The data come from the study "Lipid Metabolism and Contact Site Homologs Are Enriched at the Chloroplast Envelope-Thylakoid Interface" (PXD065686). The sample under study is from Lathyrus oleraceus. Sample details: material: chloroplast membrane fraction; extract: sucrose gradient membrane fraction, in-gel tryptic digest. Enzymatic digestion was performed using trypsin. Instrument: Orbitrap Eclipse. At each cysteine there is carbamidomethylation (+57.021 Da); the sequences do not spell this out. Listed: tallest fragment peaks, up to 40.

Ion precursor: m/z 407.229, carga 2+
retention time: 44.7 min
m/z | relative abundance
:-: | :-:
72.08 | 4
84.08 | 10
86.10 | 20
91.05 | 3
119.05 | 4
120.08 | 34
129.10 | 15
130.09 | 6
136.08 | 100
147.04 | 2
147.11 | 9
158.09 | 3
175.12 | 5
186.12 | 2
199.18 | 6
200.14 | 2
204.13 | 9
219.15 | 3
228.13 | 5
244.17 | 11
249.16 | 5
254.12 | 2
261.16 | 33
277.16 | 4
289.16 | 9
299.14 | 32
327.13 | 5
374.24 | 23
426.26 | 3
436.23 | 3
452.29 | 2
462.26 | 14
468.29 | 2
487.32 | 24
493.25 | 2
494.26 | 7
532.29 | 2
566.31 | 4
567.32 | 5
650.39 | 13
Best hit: YYLLGGK (0.99)
Modifications: none
Calculated monoisotopic mass: 812.4432 Da
Cleavages seen: 6 of 6
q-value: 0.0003
Protein match: ArsA/GET3 Anion-transporting ATPase-like domain-containing protein (KIW84_064933, A0A9D4WDL9)
Taxon: Pisum sativum
Observed mass: 812.443 Da
Residues the ladder does not order: none
What each peak is: 84.08: imm(K-NH3); 86.10: imm(L/I); 129.10: y1-H2O; 130.09: y1-NH3; 136.08: imm(Y); 147.11: y1; 186.12: y2-H2O; 204.13: y2; 228.13: LGG internal; 244.17: y5++; 249.16: YL-CO internal; 261.16: y3; 277.16: YL internal; 299.14: a2; 327.13: b2; 374.24: y4; 487.32: y5; 650.39: y6